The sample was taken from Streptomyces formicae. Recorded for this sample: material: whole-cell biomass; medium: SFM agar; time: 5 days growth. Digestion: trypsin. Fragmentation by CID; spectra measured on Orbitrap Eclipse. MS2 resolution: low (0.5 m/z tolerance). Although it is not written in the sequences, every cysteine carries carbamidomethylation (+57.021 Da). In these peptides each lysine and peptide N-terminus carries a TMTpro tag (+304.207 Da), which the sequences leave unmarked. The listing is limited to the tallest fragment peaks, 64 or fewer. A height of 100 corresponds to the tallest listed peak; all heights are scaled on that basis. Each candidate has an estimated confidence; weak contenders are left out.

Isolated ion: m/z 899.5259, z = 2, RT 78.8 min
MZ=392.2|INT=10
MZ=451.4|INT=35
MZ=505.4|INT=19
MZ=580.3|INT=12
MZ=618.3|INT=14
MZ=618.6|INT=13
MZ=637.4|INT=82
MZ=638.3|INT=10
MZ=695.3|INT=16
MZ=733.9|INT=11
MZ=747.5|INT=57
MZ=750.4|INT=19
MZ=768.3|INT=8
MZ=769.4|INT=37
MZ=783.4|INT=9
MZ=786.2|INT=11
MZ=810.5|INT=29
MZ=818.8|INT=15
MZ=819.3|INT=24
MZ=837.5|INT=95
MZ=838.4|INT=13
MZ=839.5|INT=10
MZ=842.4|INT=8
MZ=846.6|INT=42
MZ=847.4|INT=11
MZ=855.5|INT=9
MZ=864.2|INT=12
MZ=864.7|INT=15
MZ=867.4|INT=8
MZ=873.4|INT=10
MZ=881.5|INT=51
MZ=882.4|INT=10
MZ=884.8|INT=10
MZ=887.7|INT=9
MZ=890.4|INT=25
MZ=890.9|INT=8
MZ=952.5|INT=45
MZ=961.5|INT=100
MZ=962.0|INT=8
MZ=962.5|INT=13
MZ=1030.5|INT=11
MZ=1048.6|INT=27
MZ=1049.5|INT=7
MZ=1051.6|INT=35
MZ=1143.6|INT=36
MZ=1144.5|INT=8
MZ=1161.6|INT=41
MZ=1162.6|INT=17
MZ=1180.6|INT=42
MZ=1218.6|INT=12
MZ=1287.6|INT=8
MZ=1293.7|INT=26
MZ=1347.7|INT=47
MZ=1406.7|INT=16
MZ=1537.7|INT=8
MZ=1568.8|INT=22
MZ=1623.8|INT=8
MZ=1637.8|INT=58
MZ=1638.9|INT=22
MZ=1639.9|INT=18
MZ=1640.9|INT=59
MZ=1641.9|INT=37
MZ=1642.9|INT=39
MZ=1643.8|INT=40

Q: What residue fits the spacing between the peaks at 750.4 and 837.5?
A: A gap of 87.1 fits serine (S), residue mass 87.0.

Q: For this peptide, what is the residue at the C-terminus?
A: K (lysine).

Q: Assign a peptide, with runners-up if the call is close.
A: SLLEVDSIGEK
How sure: confident

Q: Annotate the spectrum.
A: [(392.2, "b1"), (451.4, "y1"), (505.4, "b2"), (580.3, "y2"), (618.3, "b3"), (637.4, "y3"), (638.3, "y3 iso1"), (747.5, "b4"), (750.4, "y4"), (837.5, "y5"), (838.4, "y5 iso1"), (846.6, "b5"), (847.4, "b5 iso1"), (890.4, "p-H2O++"), (952.5, "y6"), (961.5, "b6"), (1030.5, "b7-H2O"), (1048.6, "b7"), (1049.5, "b7 iso1"), (1051.6, "y7"), (1143.6, "b8-H2O"), (1144.5, "b8-H2O iso1"), (1161.6, "b8"), (1180.6, "y8"), (1218.6, "b9"), (1293.7, "y9"), (1347.7, "b10"), (1406.7, "y10")]

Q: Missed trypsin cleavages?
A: None present.

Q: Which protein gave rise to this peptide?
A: Putative cytochrome P450 (KY5_5349, A0A291QFR4), residues 165 to 175.